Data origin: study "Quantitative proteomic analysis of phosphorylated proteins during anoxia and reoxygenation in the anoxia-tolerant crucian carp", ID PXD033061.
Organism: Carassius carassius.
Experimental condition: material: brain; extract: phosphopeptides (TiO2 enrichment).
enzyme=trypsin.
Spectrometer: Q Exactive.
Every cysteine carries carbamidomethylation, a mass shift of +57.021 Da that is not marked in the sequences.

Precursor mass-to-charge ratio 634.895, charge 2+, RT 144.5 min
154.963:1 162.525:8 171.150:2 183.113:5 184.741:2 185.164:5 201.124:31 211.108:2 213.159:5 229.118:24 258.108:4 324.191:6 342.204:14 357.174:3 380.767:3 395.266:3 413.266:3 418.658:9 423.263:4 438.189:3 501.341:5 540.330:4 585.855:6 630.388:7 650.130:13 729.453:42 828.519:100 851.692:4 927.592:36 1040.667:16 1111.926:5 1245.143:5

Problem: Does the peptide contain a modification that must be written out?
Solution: Negative.

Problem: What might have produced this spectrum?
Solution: EVLVVVEQLLK
Est. probability: 0.99

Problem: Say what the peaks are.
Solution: internal VL-CO = 185.164, a2 = 201.124, b2-H2O = 211.108, internal VL = 213.159, b2 = 229.118, internal EQ = 258.108, b3-H2O = 324.191, b3 = 342.204, b4-H2O = 423.263, y4 = 501.341, b5 = 540.330, y5 = 630.388, y6 = 729.453, y7 = 828.519, y8 = 927.592, y9 = 1040.667

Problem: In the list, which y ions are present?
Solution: y4, y5, y6, y7, y8 and y9.

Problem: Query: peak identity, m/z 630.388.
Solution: You are looking at y5 at m/z 630.388, which corresponds to the last 5 residues (EQLLK), charge 1+.

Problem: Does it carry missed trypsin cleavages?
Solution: The peptide contains none.